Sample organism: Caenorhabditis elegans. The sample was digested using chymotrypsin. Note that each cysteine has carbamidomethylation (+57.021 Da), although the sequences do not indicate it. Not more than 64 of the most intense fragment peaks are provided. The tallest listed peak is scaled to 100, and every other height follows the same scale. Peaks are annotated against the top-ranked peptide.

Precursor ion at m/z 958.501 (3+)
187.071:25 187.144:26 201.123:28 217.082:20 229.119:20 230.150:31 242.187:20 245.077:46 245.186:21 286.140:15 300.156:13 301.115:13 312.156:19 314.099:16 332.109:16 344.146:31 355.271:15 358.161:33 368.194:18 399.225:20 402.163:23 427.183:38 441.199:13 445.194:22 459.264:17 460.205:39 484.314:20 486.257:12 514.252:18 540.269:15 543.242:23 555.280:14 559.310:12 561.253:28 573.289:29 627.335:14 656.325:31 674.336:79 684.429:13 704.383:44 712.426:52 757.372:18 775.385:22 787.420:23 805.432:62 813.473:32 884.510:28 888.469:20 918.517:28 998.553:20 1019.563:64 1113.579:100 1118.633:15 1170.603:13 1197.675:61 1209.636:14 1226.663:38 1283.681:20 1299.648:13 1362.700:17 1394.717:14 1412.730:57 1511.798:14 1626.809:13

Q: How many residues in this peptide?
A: The peptide has 26 residues.

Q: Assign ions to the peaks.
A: [(245.186, "y2 +LL"), (704.383, "y6"), (805.432, "y7 +T"), (918.517, "y8 +I"), (1019.563, "y9 +T"), (1118.633, "y10 +V"), (1362.700, "y12 +DE"), (242.187, "b2 +IK"), (355.271, "b3 +I"), (484.314, "b4 +E"), (712.426, "b6 +DI"), (813.473, "b7 +T"), (884.510, "b8 +A"), (998.553, "b9 +N"), (1113.579, "b10 +D"), (1226.663, "b11 +L"), (1283.681, "b12 +G"), (1412.730, "b13 +E"), (1511.798, "b14 +V"), (787.420, "y7-18"), (1209.636, "b11-17"), (1394.717, "b13-18"), (684.429, "a6"), (187.071, "int(GE)"), (201.123, "int(VT)"), (217.082, "int(DT)"), (229.119, "int(DI)"), (230.150, "int(TK)"), (245.077, "int(ED)"), (286.140, "int(DLG)"), (300.156, "int(LGE)"), (301.115, "int(AND)"), (314.099, "int(DDT-18)"), (332.109, "int(DDT)"), (344.146, "int(EVD)"), (358.161, "int(IED)"), (399.225, "int(LGEV)"), (402.163, "int(TAND)"), (445.194, "int(DEVT)"), (460.205, "int(TKDD)"), (486.257, "int(KIED)")]

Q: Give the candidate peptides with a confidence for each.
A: IKIEDITANDLGEVDEVTITKDDTLL, secure

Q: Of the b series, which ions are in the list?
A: b2, b3, b4, b6, b7, b8, b9, b10, b11, b12, b13 and b14.

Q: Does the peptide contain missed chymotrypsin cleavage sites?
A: 2: after L11 and L25.

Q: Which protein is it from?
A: Chaperonin homolog Hsp-60, mitochondrial (hsp-60, P50140), residues 323 to 348; number of other genes with the same peptide: 1.

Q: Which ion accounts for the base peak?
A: The peak at m/z 1113.579 comes from b10, that is, the first 10 residues (IKIEDITAND), charge 1+.